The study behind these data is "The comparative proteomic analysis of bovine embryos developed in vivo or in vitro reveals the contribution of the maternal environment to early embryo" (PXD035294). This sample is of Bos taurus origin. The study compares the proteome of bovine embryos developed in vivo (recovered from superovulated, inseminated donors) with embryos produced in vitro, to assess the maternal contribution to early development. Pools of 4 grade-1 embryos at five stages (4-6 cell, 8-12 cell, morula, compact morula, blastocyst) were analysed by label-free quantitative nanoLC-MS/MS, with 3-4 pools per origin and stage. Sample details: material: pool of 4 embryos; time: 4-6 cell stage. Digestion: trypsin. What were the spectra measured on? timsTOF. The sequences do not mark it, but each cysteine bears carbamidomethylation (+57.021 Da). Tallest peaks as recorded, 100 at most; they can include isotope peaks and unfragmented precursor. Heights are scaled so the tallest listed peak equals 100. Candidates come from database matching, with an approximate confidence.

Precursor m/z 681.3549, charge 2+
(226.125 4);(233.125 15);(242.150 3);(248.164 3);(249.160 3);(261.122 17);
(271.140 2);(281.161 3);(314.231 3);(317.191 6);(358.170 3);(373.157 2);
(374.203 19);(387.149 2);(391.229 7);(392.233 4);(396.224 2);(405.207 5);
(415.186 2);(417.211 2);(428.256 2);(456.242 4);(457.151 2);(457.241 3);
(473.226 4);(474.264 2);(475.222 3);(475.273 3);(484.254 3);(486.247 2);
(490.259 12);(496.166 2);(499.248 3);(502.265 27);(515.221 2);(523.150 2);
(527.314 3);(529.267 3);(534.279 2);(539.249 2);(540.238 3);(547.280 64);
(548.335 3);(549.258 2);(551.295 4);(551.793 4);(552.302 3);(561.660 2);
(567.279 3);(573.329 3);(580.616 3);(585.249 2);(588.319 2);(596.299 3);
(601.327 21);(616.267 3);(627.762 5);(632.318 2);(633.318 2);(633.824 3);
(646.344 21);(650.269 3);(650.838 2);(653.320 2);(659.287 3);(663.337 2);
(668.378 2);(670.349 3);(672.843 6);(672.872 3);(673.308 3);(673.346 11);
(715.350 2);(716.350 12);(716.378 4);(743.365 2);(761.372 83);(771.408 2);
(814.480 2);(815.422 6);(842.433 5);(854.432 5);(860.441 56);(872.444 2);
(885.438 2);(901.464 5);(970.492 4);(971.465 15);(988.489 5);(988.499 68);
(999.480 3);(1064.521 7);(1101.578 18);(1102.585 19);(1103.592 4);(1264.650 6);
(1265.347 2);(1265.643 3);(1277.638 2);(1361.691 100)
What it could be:
#1 PYIQVDVGGGQTK [highly likely, 90%]
#2 LM(ox)IAREENLEK [less likely, 5%]
Mods: none
Molecular formula: C60H96N16O20
Monoisotopic mass: 1360.6987 Da
Mass error: -2.5 ppm
Explained intensity: 77%
Cleavages seen: 8 of 12
Neutral mass: 1360.695 Da
Residues the ladder does not order: G9-K13
Peak identities under the best match: 233.125 -> a(2), 242.150 -> int. IQ, 261.122 -> b(2), 271.140 -> int. VGGG, 374.203 -> b(3), 405.207 -> int. YIQ, 456.242 -> int. IQVD, 473.226 -> y(5)-NH3, 474.264 -> a(4), 484.254 -> b(4)-H2O, 486.247 -> y(10)-NH3²⁺, 490.259 -> y(5), 502.265 -> b(4), 529.267 -> y(6)-H2O, 547.280 -> y(6), 551.295 -> y(11)²⁺, 551.793 -> y(11)²⁺ M+1, 601.327 -> b(5), 646.344 -> y(7), 672.843 -> parent-NH3²⁺, 716.350 -> b(6), 743.365 -> y(8)-H2O, 761.372 -> y(8), 815.422 -> b(7), 842.433 -> y(9)-H2O, 854.432 -> b(8)-H2O, 860.441 -> y(9), 872.444 -> b(8), 970.492 -> y(10)-H2O, 971.465 -> y(10)-NH3, 988.499 -> y(10), 1101.578 -> y(11), 1102.585 -> y(11) M+1, 1103.592 -> y(11) M+2, 1264.650 -> y(12), 1265.643 -> y(12) M+1, 1361.691 -> parent